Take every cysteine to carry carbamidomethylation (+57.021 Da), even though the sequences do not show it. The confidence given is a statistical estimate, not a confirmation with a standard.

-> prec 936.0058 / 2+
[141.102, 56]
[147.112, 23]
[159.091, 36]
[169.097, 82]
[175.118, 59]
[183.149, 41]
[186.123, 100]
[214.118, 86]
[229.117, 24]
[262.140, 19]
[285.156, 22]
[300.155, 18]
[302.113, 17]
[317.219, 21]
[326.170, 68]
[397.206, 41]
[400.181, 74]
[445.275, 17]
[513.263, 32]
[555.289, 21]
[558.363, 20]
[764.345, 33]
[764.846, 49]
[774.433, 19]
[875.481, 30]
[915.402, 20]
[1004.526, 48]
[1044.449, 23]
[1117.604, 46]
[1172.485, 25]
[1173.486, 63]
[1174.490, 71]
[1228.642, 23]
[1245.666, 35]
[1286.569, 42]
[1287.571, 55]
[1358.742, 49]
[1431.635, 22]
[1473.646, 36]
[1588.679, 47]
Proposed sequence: NVADILQLETSELQGLK
Certainty: 0.99
Modified residues: none
Calculated monoisotopic mass: 1870.0048 Da
Cleavages seen: 13 of 16
Protein: Centriolin (Cntrl, A2AL36)
Position in protein: 1703-1719
Fragment matches: y_1 +K 147.11, y_3 +GL 317.22, y_4 +Q 445.28, y_5 +L 558.36, y_7 +SE 774.43, y_8 +T 875.48, y_9 +E 1004.53, y_10 +L 1117.60, y_11 +Q 1245.67, y_12 +L 1358.74, b_2 +NV 214.12, b_3 +A 285.16, b_4 +D 400.18, b_5 +I 513.26, y_11-NH3 1228.64, a_2 186.12, int DI 229.12, int ADI 300.16

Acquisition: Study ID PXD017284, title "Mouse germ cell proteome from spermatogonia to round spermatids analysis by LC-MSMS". The sample was obtained from Mus musculus. Lysis in urea/thiourea/SDS buffer, DTT reduction, IAM alkylation, trypsin digestion; high-pH reversed-phase fractionation into five fractions; Ultimate 3000 nanoLC with Q Exactive HF data-dependent MS/MS. Sample details: material: male germ cells; fraction: fraction 2. Digested with trypsin. Setup: Q Exactive HF, HCD.